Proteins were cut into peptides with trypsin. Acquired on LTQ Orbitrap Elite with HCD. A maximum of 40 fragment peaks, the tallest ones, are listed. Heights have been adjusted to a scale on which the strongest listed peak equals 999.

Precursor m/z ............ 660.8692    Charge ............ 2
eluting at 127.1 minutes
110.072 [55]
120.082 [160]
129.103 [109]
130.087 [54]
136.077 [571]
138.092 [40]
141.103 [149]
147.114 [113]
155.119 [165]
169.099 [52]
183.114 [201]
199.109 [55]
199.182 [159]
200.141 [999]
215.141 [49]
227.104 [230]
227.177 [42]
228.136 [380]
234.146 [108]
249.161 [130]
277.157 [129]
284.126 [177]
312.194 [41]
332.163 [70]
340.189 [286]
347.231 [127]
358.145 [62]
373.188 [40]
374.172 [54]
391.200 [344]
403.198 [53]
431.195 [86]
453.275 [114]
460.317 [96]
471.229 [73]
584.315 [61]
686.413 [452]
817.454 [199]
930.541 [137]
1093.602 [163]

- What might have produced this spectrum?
  NLYLMPEILSK (99%)

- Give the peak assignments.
  m/z 200.141: a2
m/z 136.077: immonium Y
m/z 686.413: y6
m/z 228.136: b2
m/z 391.200: b3
m/z 340.189: internal PEI
m/z 227.104: internal PE
m/z 817.454: y7
m/z 1093.602: y9
m/z 199.182: internal IL-CO
m/z 930.541: y8
m/z 249.161: internal LY-CO
m/z 277.157: internal LY
m/z 347.231: y3
m/z 453.275: internal PEIL
m/z 147.114: y1
m/z 129.103: y1-H2O
m/z 234.146: y2
m/z 460.317: y4
m/z 471.229: internal LMPE
m/z 358.145: internal MPE
m/z 199.109: internal PE-CO
m/z 130.087: y1-NH3
m/z 374.172: b3-NH3
m/z 227.177: internal IL
m/z 373.188: b3-H2O

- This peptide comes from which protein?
  Small ribosomal subunit protein bS18m (CAALFM_C104370CA, Q59KY7), residues 138 to 148.